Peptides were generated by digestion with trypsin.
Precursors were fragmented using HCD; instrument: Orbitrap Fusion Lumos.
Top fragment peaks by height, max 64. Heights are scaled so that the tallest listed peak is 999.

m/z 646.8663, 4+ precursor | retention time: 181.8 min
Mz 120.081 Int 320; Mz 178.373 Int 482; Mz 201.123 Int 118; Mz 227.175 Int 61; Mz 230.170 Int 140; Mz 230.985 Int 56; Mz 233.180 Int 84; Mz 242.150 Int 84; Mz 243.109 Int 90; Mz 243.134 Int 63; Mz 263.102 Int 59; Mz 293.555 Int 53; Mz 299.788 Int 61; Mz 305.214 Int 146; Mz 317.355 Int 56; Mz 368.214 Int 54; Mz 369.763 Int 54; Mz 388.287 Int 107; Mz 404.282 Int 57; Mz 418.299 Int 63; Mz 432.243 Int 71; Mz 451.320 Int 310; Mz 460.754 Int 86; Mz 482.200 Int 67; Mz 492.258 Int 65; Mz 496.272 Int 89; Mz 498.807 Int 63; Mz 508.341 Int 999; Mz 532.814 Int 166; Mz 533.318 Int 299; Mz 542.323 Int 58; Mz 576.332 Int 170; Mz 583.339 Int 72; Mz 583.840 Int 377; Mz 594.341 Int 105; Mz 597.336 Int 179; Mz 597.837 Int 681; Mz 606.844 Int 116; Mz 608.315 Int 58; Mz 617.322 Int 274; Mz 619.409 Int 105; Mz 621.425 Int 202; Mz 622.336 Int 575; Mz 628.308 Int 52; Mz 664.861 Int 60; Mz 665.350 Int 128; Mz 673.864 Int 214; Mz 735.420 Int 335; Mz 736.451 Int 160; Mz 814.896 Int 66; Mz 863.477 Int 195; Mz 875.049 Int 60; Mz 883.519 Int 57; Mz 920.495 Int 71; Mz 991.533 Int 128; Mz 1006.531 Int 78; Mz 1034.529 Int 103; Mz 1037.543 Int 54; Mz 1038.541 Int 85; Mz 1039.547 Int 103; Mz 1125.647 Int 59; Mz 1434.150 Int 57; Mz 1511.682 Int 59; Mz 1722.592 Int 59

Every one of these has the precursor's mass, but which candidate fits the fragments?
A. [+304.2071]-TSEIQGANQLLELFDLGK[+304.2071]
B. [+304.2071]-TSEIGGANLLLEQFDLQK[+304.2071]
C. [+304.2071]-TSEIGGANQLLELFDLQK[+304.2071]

A

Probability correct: 99%
Labelled peaks: immonium F (120.081), GAN internal (243.109), intact tag (305.214), y1 (451.320), y6²⁺ (498.807), y2 (508.341), a3 (594.341), y3 (621.425), b3 (622.336), b4 (735.420), y4 (736.451), b5 (863.477), y5 (883.519), b6 (920.495), b7 (991.533), y7 (1125.647)